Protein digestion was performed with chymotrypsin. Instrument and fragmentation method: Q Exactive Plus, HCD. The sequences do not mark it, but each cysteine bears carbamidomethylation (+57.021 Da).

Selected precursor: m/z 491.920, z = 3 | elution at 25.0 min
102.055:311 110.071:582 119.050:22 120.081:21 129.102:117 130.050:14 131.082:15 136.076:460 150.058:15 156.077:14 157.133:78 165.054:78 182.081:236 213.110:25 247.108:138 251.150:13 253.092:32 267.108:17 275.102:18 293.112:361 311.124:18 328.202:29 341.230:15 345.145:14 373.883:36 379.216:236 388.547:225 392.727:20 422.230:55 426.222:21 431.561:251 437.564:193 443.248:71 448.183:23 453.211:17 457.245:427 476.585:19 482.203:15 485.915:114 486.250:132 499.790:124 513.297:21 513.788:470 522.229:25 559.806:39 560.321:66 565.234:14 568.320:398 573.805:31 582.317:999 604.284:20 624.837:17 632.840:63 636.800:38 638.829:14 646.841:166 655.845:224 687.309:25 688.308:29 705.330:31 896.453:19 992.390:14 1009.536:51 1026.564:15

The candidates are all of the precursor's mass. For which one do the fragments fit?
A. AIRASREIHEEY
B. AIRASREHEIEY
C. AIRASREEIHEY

AIRASREEIHEY, choice C. A count of matched b and y ions gives 7 for A, 7 for B and 11 for C.

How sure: confident
Peak assignments:
- 102.055: imm E
- 110.071: imm H
- 136.076: imm Y
- 157.133: a2
- 182.081: y1
- 251.150: internal IH
- 267.108: internal HE
- 293.112: y2-H2O
- 311.124: y2
- 328.202: b6^2+
- 341.230: b3
- 392.727: b7^2+
- 448.183: y3
- 457.245: b8^2+
- 485.915: precursor-H2O^3+
- 486.250: precursor-NH3^3+
- 513.788: b9^2+
- 573.805: b10-NH3^2+
- 582.317: b10^2+
- 636.800: y10-NH3^2+
- 646.841: b11^2+
- 896.453: b8-NH3
- 1009.536: b9-NH3
- 1026.564: b9